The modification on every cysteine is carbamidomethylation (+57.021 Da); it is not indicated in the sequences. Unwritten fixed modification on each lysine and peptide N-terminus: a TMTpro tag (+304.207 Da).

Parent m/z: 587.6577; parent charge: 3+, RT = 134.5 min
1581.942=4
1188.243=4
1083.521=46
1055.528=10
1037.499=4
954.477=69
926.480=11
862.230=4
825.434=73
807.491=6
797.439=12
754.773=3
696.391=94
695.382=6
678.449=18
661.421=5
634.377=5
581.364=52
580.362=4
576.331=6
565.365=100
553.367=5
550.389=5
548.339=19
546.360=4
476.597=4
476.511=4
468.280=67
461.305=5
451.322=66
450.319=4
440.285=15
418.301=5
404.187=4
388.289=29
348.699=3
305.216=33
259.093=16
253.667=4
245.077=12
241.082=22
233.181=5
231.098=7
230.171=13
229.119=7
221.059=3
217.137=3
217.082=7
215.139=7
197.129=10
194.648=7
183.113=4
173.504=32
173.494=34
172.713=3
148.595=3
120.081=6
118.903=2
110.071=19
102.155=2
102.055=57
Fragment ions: {"y1": 451.322, "y2": 565.365, "y3": 678.449, "y4": 807.491, "b1": 468.280, "b2": 581.364, "b3": 696.391, "b4": 825.434, "b5": 954.477, "b6": 1083.521, "y2-NH3": 548.339, "y3-NH3": 661.421, "a1": 440.285, "a2": 553.367, "a4": 797.439, "a5": 926.480, "a6": 1055.528, "internal DQ[+0.9840]-CO": 217.082, "internal ID": 229.119, "internal Q[+0.9840]E-CO": 231.098, "internal Q[+0.9840]E-H2O": 241.082, "internal DQ[+0.9840]": 245.077, "internal Q[+0.9840]E": 259.093, "Imm-E": 102.055, "intact tag": 305.216}
Candidates: {"YIDQ[+0.9840]EELNK": "99%"}
Mass error: +1.3 ppm
Bonds covered: 8 of 8
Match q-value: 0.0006
Measured neutral mass: 1759.951 Da
Order not fixed by the main ion series: none

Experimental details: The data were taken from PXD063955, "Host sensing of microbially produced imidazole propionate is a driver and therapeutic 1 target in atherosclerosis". Taxon: Mus musculus. Digestion enzyme: trypsin. How were the spectra acquired? On Orbitrap Fusion, using HCD.